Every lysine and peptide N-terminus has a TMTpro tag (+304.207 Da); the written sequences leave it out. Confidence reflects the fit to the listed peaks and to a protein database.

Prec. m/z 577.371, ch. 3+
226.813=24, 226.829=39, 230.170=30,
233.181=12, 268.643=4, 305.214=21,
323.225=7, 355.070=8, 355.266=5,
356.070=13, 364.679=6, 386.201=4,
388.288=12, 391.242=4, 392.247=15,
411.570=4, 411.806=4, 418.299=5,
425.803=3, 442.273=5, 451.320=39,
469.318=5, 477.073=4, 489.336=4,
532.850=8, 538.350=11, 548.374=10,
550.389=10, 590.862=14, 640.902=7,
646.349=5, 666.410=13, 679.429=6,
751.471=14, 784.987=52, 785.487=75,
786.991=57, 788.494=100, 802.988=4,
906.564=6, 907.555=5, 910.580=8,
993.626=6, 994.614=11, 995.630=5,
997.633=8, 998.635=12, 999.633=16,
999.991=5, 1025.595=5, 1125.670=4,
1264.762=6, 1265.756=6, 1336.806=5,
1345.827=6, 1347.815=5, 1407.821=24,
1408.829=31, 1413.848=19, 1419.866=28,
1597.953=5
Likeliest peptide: SKLNEVK
P(correct): 90%
Runners-up: none found
PTMs: only the fixed ones
Molecular formula: C59[13C]21H139N13[15N]6O21
Theoretical neutral mass: 1729.0920 Da
Bond coverage: 6 of 6
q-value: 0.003
Species: Bdellovibrio bacteriovorus
Measured neutral mass: 1729.091 Da
Stretches of unproven order: none
Annotated peaks:
* 305.214 = intact tag
* 392.247 = b1
* 451.320 = y1
* 469.318 = b3++
* 550.389 = y2
* 590.862 = b5++
* 679.429 = y3
* 906.564 = y5

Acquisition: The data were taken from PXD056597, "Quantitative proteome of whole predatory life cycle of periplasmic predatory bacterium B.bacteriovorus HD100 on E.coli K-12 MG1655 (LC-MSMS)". The material is from Bdellovibrio bacteriovorus HD100. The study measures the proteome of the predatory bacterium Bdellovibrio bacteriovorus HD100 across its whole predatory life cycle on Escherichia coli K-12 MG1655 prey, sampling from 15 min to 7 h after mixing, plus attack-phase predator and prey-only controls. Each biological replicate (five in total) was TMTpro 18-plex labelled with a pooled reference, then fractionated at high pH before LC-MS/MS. Experimental condition: strain: HD100 and K-12 MG1655; material: cell pellet; genotype: wild type; medium: Ca/HEPES buffer. Proteolysis was carried out with trypsin. Instrument = Orbitrap Fusion Lumos.